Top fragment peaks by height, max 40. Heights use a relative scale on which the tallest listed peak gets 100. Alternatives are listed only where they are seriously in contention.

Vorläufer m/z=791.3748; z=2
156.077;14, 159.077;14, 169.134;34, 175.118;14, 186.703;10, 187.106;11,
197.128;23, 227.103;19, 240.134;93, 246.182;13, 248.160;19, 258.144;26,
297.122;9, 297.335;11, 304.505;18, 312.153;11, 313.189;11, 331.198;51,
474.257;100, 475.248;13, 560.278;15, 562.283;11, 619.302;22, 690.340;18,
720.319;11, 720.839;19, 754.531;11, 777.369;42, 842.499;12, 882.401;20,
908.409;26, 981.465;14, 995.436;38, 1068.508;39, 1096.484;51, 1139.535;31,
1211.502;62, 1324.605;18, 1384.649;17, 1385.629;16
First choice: ASVLDTSMSAGSGSPSK [confident, 99%]
PTMs: none
Chemical formula: C63H108N18O27S
Precursor error: -0.1 ppm
Share of listed intensity explained: 50%
Bond coverage: 12 of 16
Source protein: LIM and calponin homology domains-containing protein 1 (LIMCH1, Q9UPQ0)
Position in protein: 510-526
Organism: Homo sapiens
Labelled peaks:
240.134 → b3-H2O
1211.502 → y13
331.198 → y3
1096.484 → y12
777.369 → y9
995.436 → y11
908.409 → y10
258.144 → b3
619.302 → y7
690.340 → y8
1324.605 → y14
159.077 → b2
475.248 → y5
313.189 → y3-H2O
562.283 → y6
187.106 → int(SV)

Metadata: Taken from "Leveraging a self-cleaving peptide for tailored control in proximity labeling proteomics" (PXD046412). The biological material was derived from Homo sapiens. Experimental condition: material: cells; extract: streptavidin pull-down of biotinylated proteins. The protease used was trypsin. MS instrument: Q Exactive HF. The peak lists were processed by MaxQuant, which moves fragments of known charge to their 1+ m/z.